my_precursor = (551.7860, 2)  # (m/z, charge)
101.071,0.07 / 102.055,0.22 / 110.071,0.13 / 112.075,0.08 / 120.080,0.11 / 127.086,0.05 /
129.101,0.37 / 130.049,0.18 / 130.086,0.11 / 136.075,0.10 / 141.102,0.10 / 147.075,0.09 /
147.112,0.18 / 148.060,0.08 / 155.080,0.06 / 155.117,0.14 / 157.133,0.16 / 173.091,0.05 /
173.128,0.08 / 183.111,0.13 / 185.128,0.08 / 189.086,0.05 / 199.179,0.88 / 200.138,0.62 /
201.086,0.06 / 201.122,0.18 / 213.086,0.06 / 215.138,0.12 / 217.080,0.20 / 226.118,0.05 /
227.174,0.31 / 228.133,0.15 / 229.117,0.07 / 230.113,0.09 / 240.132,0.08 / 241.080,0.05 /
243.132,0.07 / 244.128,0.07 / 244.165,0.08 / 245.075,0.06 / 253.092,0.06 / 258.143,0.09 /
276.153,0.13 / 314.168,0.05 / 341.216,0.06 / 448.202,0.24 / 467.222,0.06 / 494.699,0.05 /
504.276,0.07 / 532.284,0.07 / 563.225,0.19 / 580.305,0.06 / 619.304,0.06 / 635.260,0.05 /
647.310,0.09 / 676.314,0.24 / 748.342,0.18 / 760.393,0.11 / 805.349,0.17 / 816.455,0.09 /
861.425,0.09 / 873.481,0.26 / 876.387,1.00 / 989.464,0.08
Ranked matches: {"LIAELDGDEK": "high"}
Mods: none; Chemical formula: C47H79N11O19; Calculated monoisotopic mass: 1101.5554 Da; Bonds covered: 8 of 9; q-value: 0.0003; Protein: Chaperonin GroEL (groL, A0ABX6JG27); Protein positions: 427-436; Taxon: Blautia producta
Peak assignments:
147.11 → y1
276.15 → y2
448.20 → y4
563.23 → y5
676.31 → y6
805.35 → y7
876.39 → y8
989.46 → y9
227.17 → b2
129.10 → y1-H2O
130.09 → y1-NH3
258.14 → y2-H2O
199.18 → a2
314.17 → internal-IAE
102.06 → E immonium

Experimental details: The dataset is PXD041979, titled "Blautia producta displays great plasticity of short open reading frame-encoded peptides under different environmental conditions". Sample: Blautia producta ATCC 27340 = DSM 2950. Recorded for this sample: strain: DSM 2950; genome: CP039126; material: cells; time: exponential phase; medium: YCFA; extract: low-molecular-weight fraction, basic depletion (ACN/TEAB). The enzyme used for digestion was trypsin. Precursor fragmentation: HCD.